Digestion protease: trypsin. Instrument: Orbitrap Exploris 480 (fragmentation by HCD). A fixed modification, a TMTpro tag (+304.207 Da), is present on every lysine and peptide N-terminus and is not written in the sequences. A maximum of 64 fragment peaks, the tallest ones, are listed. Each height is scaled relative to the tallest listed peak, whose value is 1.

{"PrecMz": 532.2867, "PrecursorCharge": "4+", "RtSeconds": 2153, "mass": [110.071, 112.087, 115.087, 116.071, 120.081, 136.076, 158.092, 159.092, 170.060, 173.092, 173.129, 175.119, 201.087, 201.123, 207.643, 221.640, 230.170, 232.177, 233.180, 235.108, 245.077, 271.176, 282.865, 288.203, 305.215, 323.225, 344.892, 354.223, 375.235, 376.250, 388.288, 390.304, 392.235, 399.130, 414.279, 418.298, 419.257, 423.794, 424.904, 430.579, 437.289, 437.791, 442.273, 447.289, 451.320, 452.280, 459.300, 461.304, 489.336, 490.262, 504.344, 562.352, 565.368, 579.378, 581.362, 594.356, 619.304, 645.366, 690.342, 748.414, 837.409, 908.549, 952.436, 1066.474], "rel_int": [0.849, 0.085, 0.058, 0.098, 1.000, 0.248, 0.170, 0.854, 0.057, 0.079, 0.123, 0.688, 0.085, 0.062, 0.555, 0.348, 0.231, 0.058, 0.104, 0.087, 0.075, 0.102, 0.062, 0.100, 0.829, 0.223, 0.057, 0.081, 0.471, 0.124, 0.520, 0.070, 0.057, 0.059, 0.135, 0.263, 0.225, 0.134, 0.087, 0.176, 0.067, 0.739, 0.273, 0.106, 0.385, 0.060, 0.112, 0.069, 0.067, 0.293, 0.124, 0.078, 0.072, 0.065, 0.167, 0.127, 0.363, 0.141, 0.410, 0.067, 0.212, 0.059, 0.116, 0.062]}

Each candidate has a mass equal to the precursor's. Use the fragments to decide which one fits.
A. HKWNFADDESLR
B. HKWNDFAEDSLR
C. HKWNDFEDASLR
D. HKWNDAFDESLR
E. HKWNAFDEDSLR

Candidate B: HKWNDFAEDSLR. Matched ions (b and y): 11 for A, 16 for B, 14 for C, 14 for D and 12 for E.

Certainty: confident, 99%
Identified fragments:
110.07 → immonium H
112.09 → immonium R-NH3
120.08 → immonium F
158.09 → y1-NH3
159.09 → immonium W
173.09 → internal AE-CO
173.13 → internal SL-CO
175.12 → y1
201.09 → internal AE
201.12 → internal SL
221.64 → b1^2
245.08 → internal ED
271.18 → y2-NH3
288.20 → y2
305.22 → whole tag
354.22 → b3^3
375.24 → y3
392.24 → b4^3
414.28 → a1
430.58 → b5^3
437.79 → b2^2
442.27 → b1
490.26 → y4
619.30 → y5
645.37 → b5^2
690.34 → y6
837.41 → y7
952.44 → y8
1066.47 → y9